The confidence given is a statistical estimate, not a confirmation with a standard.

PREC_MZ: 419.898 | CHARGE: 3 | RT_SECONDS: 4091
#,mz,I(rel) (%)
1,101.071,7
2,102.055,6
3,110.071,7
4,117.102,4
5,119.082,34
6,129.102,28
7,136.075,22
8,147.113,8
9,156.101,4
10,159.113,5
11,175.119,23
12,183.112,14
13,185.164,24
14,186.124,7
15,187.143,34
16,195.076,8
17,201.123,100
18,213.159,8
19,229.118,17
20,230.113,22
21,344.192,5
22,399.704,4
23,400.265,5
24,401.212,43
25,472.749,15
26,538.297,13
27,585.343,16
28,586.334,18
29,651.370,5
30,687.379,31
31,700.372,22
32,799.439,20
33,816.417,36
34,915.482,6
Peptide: TQLVETGKPER, probability 99%
Explained intensity: 32%
Backbone bonds with an ion: 7 of 10
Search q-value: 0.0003
Measured neutral mass: 1256.672 Da
Order not fixed by the main ion series: T1-Q2, G7-K8, P9-E10
Peaks accounted for: {"imm Q": 101.071, "imm E": 102.055, "y1": 175.119, "b2": 230.113, "y6 2+": 344.192, "y7-H2O 2+": 399.704, "y3": 401.212, "y5": 586.334, "y6": 687.379, "y7": 816.417, "y8": 915.482}

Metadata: This sample is of Vibrio cholerae O1 biovar El Tor str. N16961 origin. Recorded for this sample: material: cell lysate immunoprecipitate; genotype: wild type with empty vector control; treatment: anti-FLAG pull-down; medium: LB; time: mid-log phase. Protein cleavage by trypsin. The instrument was Q Exactive Plus, and the fragmentation method was HCD.